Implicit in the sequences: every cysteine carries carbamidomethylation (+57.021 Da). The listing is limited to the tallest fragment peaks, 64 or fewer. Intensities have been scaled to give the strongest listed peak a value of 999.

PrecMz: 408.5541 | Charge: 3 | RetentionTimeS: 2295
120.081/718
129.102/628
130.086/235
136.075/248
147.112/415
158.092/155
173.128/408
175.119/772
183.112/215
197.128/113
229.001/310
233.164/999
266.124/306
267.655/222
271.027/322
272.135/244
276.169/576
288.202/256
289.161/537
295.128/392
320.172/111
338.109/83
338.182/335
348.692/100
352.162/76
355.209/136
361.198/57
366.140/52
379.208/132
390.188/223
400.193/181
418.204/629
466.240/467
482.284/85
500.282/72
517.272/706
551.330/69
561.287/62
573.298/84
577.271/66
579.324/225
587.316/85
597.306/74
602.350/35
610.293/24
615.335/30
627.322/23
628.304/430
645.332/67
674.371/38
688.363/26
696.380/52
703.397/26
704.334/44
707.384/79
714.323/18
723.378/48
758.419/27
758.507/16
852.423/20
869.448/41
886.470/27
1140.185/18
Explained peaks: 175.12 -> y1 +R | 289.16 -> y2 +N | 418.20 -> y3 +E | 517.27 -> y4 +V | 645.33 -> y5 +Q | 758.42 -> y6 +L | 886.47 -> y7 +Q | 338.18 -> b3 +SLH | 466.24 -> b4 +Q | 579.32 -> b5 +L | 707.38 -> b6 +Q | 158.09 -> y1-NH3 | 272.14 -> y2-NH3 | 400.19 -> y3-H2O | 627.32 -> y5-H2O | 628.30 -> y5-NH3 | 869.45 -> y7-NH3 | 183.11 -> b2-H2O | 320.17 -> b3-H2O | 173.13 -> a2 | 551.33 -> a5 | 266.12 -> int HQ | 379.21 -> int LHQ
Interpretation: SLHQLQVENR
ID confidence: 99%
Also possible: n/a
PTMs: none
Molecular formula: C51H86N18O17
Error: -1.1 ppm
Bonds covered: 7 of 9
Observed mass: 1222.640 Da

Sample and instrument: Species in the dataset: Homo sapiens and Mus musculus. The sample was digested using trypsin. Spectra were acquired on Orbitrap Exploris 480.